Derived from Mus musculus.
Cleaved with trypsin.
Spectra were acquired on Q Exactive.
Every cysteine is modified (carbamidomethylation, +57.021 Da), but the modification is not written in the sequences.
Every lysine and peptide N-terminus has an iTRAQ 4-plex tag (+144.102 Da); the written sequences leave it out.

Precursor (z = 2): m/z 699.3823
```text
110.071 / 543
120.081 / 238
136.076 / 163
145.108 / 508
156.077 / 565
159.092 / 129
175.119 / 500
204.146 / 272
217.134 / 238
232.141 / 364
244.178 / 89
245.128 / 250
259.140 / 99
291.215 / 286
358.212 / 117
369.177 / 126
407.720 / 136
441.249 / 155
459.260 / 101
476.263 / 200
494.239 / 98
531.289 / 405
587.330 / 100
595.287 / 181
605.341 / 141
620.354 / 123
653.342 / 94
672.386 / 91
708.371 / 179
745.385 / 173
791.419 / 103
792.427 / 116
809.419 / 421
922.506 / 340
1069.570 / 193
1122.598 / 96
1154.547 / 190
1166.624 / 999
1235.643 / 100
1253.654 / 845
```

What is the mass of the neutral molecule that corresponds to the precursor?
Mass (neutral) 1396.750 Da, computed as (m/z − 1.00728) × 2.

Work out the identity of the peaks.
120.081 -> F immonium; 145.108 -> tag ion; 175.119 -> y1; 204.146 -> a1; 217.134 -> internal PF-CO; 232.141 -> b1; 245.128 -> internal PF; 259.140 -> y2-NH3; 358.212 -> internal PFL; 459.260 -> internal PFLT; 476.263 -> b3; 494.239 -> y4; 595.287 -> y5; 672.386 -> b5-H2O; 708.371 -> y6; 809.419 -> y7; 922.506 -> y8; 1069.570 -> y9; 1122.598 -> b9; 1166.624 -> y10

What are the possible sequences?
{"SPFLTITSMTR": "99%"}

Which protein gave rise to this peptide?
Dolichyl-diphosphooligosaccharide--protein glycosyltransferase subunit 1 (Rpn1, Q91YQ5), residues 223 to 233.

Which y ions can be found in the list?
y1, y4, y5, y6, y7, y8, y9 and y10.